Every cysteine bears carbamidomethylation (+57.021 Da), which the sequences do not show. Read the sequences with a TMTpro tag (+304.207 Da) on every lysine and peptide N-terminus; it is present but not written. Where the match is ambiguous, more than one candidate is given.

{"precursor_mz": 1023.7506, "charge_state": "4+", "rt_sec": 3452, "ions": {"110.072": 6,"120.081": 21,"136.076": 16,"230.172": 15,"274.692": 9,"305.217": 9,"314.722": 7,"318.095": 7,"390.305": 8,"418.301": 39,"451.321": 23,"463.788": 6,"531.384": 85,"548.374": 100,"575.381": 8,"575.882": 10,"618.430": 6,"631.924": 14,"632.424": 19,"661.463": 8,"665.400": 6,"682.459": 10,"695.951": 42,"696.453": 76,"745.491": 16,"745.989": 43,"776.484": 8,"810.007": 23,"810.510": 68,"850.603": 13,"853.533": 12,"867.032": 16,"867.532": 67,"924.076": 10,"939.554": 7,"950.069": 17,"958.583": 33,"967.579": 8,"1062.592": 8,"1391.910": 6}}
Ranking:
- LLPPNSSSSSFSYQFSDLDSAAVDSDMYDLPK (0.60)
- none of these (0.40)
Observed mass: 4090.973 Da
Ion assignments:
y2 548.374
b2 531.384
b1 418.301
y1 451.321
imm(F) 120.081
imm(Y) 136.076
y2^2 274.692
cleaved tag 305.217
y4 776.484
y3 661.463
a1 390.305
y5 939.554
internal DSD 318.095

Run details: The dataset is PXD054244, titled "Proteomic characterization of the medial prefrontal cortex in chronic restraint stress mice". Sample: Mus musculus. Recorded for this sample: material: medial prefrontal cortex. Protein digestion was performed with trypsin. The instrument in this experiment was Orbitrap Fusion Lumos.